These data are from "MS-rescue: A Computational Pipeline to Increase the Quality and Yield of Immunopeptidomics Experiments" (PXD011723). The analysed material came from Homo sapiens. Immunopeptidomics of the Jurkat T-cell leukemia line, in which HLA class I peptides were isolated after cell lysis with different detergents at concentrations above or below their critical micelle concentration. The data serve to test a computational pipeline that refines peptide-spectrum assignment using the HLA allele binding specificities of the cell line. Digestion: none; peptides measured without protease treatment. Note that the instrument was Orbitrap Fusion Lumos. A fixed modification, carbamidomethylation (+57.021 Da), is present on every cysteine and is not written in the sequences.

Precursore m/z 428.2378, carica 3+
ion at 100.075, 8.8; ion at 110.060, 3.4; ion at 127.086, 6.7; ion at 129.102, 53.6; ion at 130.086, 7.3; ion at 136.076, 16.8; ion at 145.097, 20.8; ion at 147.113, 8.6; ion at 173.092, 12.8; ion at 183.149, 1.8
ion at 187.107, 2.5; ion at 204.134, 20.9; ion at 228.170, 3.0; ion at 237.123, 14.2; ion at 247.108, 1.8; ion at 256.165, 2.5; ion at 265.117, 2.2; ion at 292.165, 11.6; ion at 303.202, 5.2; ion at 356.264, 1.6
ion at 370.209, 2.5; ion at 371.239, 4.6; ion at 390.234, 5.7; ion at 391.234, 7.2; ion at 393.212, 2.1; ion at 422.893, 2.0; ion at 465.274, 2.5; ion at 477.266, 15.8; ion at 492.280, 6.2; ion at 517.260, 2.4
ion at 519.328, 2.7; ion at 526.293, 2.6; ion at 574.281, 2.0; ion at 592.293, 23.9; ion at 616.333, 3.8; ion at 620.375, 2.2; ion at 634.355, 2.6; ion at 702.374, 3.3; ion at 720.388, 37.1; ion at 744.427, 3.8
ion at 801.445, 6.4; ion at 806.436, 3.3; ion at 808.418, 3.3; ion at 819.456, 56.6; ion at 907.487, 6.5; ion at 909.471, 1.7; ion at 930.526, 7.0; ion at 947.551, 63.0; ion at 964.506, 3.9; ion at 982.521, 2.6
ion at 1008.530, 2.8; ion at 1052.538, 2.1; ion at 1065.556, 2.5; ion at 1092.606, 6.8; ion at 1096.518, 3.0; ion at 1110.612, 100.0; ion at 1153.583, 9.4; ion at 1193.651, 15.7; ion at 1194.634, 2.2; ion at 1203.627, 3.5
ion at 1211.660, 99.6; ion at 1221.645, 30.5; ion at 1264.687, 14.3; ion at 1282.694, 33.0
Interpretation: ATYKVKDSSVGK (99%)
Modifications: none | Error: -1.0 ppm | Matched intensity: 83% | Bond coverage: 11 of 11 | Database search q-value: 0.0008 | Source protein: Protein AF1q (MLLT11, Q13015) | Residues: 36-47 | Order not fixed by the main ion series: none
Matched peaks:
mz,ion
129.102,y1-H2O+
130.086,y1-NH3+
136.076,imm Y
145.097,a2+
147.113,y1+
173.092,b2+
187.107,y2-NH3+
204.134,y2+
228.170,int. KV
237.123,int. TY-CO
247.108,int. TY-H2O
265.117,int. TY
292.165,int. YK
303.202,y3+
356.264,int. KVK
390.234,y4+
391.234,int. YKV
393.212,int. TYK
465.274,y9-H2O++
477.266,y5+
492.280,int. TYKV
519.328,int. YKVK
574.281,y6-H2O+
592.293,y6+
702.374,y7-H2O+
720.388,y7+
801.445,y8-H2O+
806.436,b7+
819.456,y8+
930.526,y9-NH3+
947.551,y9+
1092.606,y10-H2O+
1110.612,y10+
1193.651,y11-H2O+
1194.634,y11-NH3+
1211.660,y11+
1282.694,parent+